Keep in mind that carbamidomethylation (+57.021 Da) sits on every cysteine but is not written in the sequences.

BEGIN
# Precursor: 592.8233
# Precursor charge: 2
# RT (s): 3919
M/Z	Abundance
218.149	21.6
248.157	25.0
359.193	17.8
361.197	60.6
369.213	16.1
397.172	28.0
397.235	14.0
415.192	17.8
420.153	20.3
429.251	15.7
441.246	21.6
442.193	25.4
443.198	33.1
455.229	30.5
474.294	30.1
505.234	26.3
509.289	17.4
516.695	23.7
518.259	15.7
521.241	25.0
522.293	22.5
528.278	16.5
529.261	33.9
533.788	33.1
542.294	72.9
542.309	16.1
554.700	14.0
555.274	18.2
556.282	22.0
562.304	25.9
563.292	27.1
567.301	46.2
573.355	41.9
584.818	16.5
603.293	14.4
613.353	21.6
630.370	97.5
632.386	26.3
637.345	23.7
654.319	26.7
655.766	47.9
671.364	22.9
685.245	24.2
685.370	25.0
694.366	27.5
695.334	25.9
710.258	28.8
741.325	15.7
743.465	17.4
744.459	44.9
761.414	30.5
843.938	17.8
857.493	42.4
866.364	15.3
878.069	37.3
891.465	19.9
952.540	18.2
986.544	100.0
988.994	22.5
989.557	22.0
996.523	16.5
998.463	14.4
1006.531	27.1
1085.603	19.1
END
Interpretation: TPENLGVLWR (prob. 99%)
Modifications: none | Elemental formula: C54H85N15O15 | Theoretical neutral mass: 1183.6350 Da | Error: -2.5 ppm | Cleavages seen: 7 of 9 | From protein: rRNA methyltransferase (BKM63_18950, A0A1J7C5H3) | Species: Flavobacterium johnsoniae | Precursor neutral mass: 1183.632 Da | Residues whose order the peaks leave open: V7-L8, W9-R10
Labelled peaks: y2 = 361.20, y7(2+) = 429.25, b4 = 442.19, y9-NH3(2+) = 533.79, y9(2+) = 542.29, b5 = 555.27, y4 = 573.36, y5-NH3 = 613.35, y5 = 630.37, y6 = 743.47, y7 = 857.49, y8 = 986.54

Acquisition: Organism of origin: Flavobacterium johnsoniae. Proteolysis was carried out with trypsin. The instrument in this experiment was timsTOF Pro.